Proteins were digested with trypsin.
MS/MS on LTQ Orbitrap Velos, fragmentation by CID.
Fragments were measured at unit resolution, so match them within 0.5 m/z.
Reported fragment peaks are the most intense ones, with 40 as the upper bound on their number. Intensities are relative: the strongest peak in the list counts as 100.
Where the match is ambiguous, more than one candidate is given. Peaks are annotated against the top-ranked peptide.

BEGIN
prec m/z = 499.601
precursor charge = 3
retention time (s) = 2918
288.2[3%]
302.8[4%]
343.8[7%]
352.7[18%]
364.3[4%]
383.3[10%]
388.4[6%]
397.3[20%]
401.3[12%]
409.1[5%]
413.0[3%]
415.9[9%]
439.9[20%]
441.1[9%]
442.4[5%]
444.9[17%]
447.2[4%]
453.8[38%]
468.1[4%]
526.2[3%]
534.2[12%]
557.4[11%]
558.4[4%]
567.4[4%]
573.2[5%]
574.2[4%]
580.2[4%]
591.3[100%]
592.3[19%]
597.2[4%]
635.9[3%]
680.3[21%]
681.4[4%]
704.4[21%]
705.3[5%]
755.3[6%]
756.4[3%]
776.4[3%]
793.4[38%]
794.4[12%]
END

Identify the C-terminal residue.
Lysine (K).

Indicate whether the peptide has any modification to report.
None to report.

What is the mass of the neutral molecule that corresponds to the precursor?
1495.781 Da, the result of (m/z minus 1.00728) times 3.

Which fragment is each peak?
y4 = 447.2, y5 +S = 534.2, y6 +G = 591.3, y7 +L = 704.4, y7(2+) = 352.7, y11(2+) = 567.4, y12(2+) +H = 635.9, b3 +IIH = 364.3, b6 +QGM = 680.3, b7 +L = 793.4, b7(2+) = 397.3, b8(2+) +L = 453.8, y6-H2O = 573.2, b7-NH3 = 776.4, b8-H2O(2+) = 444.9, y6+i = 592.3, b6+i = 681.4, y7+i = 705.3, b7+i = 794.4

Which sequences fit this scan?
IIHQGMLLGSDGQK
Confidence in the match: 99%
Competing matches: nothing close

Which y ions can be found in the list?
y4, y5, y6, y7, y11 and y12.

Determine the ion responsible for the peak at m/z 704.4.
Assignment for m/z 704.4: y7, i.e. the last 7 residues (LGSDGQK), charge 1+.